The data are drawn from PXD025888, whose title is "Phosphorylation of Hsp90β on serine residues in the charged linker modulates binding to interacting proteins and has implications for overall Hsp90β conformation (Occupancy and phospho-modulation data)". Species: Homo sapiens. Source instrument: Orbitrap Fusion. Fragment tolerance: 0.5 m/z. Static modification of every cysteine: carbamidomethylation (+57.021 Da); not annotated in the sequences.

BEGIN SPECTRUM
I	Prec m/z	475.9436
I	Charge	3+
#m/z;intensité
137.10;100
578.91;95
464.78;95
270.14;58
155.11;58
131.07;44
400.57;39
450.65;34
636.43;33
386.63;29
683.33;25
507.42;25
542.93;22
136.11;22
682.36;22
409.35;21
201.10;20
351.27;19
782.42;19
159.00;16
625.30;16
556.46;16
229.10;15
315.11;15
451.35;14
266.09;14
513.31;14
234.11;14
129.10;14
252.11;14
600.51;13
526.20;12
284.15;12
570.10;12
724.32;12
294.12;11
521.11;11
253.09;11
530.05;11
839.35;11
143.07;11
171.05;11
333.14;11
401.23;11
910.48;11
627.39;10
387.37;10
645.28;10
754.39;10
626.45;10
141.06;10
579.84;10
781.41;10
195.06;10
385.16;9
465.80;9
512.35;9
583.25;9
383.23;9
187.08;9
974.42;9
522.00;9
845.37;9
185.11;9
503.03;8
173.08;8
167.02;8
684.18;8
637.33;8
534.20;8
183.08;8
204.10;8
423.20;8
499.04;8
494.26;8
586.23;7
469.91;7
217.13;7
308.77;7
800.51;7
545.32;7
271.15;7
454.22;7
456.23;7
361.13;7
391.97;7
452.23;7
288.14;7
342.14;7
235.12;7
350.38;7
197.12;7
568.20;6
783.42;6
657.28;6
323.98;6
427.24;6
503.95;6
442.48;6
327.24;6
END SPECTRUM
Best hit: R[Label:13C(6)15N(4)]R[Label:13C(6)15N(4)]PTLGVQLDDK[Label:13C(6)15N(2)]
P(correct): 99%
Mods: a heavy SILAC label on R1, a heavy SILAC label on R2 and a heavy SILAC label on K12
Molecular formula: C41[13C]18H104N10[15N]10O19
Calculated monoisotopic mass: 1424.8094 Da
Precursor mass error: -0.3 ppm
Share of listed intensity explained: 39%
Bond coverage: 9 of 11
Protein: THO complex subunit 5 (THOC5, Q13769)
Neutral mass: 1424.809 Da
Residues whose order the peaks leave open: T4-L5
Explained peaks: 155.11 is y1 | 270.14 is y2 | 385.16 is y3 | 782.42 is y7 | 499.04 is y9^2+ | 333.14 is b2 | 351.27 is b6^2+ | 800.51 is b7 | 400.57 is b7^2+ | 464.78 is b8^2+ | 578.91 is b10^2+ | 636.43 is b11^2+ | 137.10 is y1-H2O | 252.11 is y2-H2O | 315.11 is b2-H2O | 513.31 is b4-H2O | 627.39 is b5-NH3 or b11-H2O^2+ | 783.42 is y7 iso1